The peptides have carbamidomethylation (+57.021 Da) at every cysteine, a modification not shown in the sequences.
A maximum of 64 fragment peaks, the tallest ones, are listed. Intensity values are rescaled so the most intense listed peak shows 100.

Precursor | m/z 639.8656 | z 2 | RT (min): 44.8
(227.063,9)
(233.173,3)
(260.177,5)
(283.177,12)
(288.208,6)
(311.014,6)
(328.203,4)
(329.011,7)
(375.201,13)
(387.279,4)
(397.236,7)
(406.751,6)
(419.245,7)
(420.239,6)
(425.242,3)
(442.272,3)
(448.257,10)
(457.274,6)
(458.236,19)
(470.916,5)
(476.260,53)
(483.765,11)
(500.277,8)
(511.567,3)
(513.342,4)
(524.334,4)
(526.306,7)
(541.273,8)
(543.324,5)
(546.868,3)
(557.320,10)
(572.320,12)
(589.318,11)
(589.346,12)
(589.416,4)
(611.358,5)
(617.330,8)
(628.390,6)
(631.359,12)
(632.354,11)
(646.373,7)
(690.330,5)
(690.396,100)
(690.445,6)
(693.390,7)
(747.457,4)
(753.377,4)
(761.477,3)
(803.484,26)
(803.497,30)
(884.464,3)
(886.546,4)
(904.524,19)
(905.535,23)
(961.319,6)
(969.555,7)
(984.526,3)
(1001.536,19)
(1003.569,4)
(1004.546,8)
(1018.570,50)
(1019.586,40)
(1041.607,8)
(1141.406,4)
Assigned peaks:
y2+ +IR	288.208
y3+ +M	419.245
y6+ +TLG	690.396
y7+ +L	803.484
y8+ +T	904.524
y9+ +N	1018.570
b3+ +FLN	375.201
b4+ +T	476.260
b5+ +L	589.346
y5-NH3+	572.320
y9-NH3+	1001.536
y10-H2O++	557.320
b4-H2O+	458.236
a4+	448.257
precursor-NH3++	631.359
Best match: FLNTLTLGMIR
Reliability: 0.99
Modifications: none; Monoisotopic mass: 1277.7166 Da; Precursor mass error: +0.1 ppm; Share of listed intensity explained: 51%; Bond coverage: 6 of 10; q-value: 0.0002; Observed mass: 1277.717 Da; Stretches of unproven order: F1-L2, T6-G8, I10-R11

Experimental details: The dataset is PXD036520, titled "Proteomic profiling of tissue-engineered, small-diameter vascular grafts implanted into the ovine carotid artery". The biological material was derived from Ovis aries. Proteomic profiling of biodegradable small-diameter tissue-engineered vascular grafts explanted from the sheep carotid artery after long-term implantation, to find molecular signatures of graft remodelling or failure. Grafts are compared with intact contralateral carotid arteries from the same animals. The digestion used trypsin. What were the spectra measured on? timsTOF Pro.